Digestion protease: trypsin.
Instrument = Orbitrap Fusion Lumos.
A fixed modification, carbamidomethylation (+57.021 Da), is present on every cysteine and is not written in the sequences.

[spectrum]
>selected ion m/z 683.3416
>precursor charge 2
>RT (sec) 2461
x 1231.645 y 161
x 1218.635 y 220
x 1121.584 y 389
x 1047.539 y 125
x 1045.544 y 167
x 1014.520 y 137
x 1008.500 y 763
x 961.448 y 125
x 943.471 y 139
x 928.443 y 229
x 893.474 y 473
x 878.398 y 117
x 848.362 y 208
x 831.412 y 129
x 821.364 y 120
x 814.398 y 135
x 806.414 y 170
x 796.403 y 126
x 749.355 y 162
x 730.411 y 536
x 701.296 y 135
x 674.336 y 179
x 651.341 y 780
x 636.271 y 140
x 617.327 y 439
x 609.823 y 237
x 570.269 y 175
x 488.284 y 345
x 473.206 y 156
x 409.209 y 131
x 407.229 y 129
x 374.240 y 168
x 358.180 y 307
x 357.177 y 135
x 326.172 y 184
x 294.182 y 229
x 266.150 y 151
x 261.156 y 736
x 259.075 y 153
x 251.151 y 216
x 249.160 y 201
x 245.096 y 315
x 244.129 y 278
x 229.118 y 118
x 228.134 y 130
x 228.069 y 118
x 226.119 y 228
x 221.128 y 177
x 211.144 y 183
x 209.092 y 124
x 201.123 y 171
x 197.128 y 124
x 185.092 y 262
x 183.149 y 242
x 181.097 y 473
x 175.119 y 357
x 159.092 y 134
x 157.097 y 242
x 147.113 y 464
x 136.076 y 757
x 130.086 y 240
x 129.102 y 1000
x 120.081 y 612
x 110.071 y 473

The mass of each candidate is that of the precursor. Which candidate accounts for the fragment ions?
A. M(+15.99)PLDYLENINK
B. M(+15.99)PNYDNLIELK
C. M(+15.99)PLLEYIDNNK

A fits best. Matched fragment ions of the b and y series: 17 for A, 5 for B and 8 for C.

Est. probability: 99%
Peak labels: y1 = 147.113, y2 = 261.156, y3 = 374.240, y4 = 488.284, y5 = 617.327, y6 = 730.411, y7 = 893.474, y8 = 1008.500, y9 = 1121.584, y10 = 1218.635, y10(2+) = 609.823, b2 = 245.096, b3 = 358.180, b4 = 473.206, b5 = 636.271, b6 = 749.355, b7 = 878.398, y1-18 = 129.102, y1-17 = 130.086, y2-17 = 244.129, b2-64 = 181.097, b3-64 = 294.182, b4-64 = 409.209, b7-64 = 814.398, b8-64 = 928.443, precursor-64(2+) = 651.341, precursor-18(2+) = 674.336, int(PL-28) = 183.149, int(LD-28) = 201.123, int(PL) = 211.144, int(NI) = 228.134, int(LD) = 229.118, int(PLD) = 326.172, int(LEN) = 357.177, imm. Y = 136.076